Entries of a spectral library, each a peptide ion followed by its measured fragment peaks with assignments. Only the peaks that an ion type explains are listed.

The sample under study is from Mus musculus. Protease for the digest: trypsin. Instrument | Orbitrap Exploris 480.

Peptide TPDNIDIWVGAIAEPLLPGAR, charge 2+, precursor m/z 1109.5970
171.112 3 a2
175.118 5 y1
314.133 4 b3
327.128 10 PDN internal
383.203 5 y4-17
400.229 29 y4
428.174 15 b4
440.212 10 PDNI internal
524.232 3 b5-17
541.258 12 b5
555.237 16 PDNID internal
638.272 3 b6-18
639.260 7 b6-17
656.284 30 b6
668.321 6 PDNIDI internal
723.451 39 y7
741.376 7 a7
751.356 4 b7-18
752.345 8 b7-17
769.369 12 b7
852.491 10 y8
923.527 22 y9
927.454 3 a8
937.441 3 b8-18
938.424 3 b8-17
955.448 6 b8
1036.614 10 y10
1054.516 7 b9
1107.647 13 y11
1164.668 100 y12
1263.736 56 y13
1449.814 82 y14
1562.898 16 y15
1677.932 15 y16
Estimated confidence: confident, 99%